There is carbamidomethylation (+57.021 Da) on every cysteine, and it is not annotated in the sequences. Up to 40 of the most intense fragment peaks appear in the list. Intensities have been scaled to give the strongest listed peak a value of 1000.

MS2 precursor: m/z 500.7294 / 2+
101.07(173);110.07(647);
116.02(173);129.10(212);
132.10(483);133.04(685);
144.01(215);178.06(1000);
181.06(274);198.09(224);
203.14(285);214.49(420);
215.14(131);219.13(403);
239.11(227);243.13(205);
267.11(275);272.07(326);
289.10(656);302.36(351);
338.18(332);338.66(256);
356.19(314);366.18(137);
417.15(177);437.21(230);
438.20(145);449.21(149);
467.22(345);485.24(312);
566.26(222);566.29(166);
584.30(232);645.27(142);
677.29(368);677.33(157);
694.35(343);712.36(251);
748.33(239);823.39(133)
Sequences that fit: {"CQQVEHTV": "high, 99%"}
Mods: only the fixed ones
Chemical formula: C40H65N13O15S
Bonds covered: 5 of 7
Order not fixed by the main ion series: C1-Q2, T7-V8
Labelled peaks:
- imm Q, 101.07
- imm H, 110.07
- a1, 133.04
- y2, 219.13
- int. HT, 239.11
- int. EH, 267.11
- b2-NH3, 272.07
- b2, 289.10
- y3-H2O, 338.18
- y3, 356.19
- int. VEH, 366.18
- b3, 417.15
- y4-H2O, 467.22
- y4, 485.24
- y5-H2O, 566.29
- y5, 584.30
- b5, 645.27
- y6-H2O, 694.35
- y6, 712.36
- y7-NH3, 823.39

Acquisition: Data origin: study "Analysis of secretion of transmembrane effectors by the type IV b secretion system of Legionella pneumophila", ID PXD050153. Organism(s): Legionella pneumophila. The protease used was trypsin. The mass spectrometer used was Q Exactive, with HCD as the fragmentation method.